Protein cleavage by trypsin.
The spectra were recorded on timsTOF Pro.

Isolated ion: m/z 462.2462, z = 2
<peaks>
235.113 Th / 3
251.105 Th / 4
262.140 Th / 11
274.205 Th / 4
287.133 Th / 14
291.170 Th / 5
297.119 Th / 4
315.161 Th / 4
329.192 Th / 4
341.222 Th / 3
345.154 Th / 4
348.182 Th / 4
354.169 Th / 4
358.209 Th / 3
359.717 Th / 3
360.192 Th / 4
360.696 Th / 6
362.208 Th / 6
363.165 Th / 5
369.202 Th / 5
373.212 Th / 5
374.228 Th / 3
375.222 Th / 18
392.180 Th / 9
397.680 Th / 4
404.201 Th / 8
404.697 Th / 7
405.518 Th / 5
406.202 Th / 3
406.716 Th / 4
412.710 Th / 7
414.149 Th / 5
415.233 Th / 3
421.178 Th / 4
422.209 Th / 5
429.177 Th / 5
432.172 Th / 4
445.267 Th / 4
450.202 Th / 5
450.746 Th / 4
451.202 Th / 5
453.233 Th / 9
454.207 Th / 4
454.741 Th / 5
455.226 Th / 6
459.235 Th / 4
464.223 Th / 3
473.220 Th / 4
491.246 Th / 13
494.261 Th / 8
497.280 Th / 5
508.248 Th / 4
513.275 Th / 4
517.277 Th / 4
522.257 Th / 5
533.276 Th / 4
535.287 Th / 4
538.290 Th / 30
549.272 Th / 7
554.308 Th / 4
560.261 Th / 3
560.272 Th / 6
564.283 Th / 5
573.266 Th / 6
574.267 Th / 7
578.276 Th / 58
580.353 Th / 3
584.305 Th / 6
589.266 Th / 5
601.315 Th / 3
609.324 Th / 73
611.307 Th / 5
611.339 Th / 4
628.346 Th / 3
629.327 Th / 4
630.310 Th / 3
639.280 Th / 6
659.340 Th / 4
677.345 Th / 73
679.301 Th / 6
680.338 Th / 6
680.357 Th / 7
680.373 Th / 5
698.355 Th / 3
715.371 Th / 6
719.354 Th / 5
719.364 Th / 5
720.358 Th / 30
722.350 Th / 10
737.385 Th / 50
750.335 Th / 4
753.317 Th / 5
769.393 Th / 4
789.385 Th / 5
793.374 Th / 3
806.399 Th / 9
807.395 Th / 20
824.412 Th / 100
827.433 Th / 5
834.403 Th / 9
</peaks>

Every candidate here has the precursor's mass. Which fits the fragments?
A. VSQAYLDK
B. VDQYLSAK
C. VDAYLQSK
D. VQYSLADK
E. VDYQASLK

The answer is VSQAYLDK, option A. b and y ions matched in the spectrum: 10 for A, 3 for B, 3 for C, 3 for D and 2 for E.

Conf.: near certain
Assignments: y7 = 824.412, y5 = 609.324, y6 = 737.385, y6-NH3 = 720.358, y4 = 538.290, y7-NH3 = 807.395, y3 = 375.222, internal-SQA = 287.133, y2 = 262.140, p-H2O 2+ = 453.233, y7-H2O = 806.399, internal-YLD = 392.180, y7-NH3 2+ = 404.201, b5 = 549.272, y7 2+ = 412.710, y6-H2O = 719.364, internal-QAY = 363.165, y6 2+ = 369.202, b3 = 315.161, y6-H2O 2+ = 360.192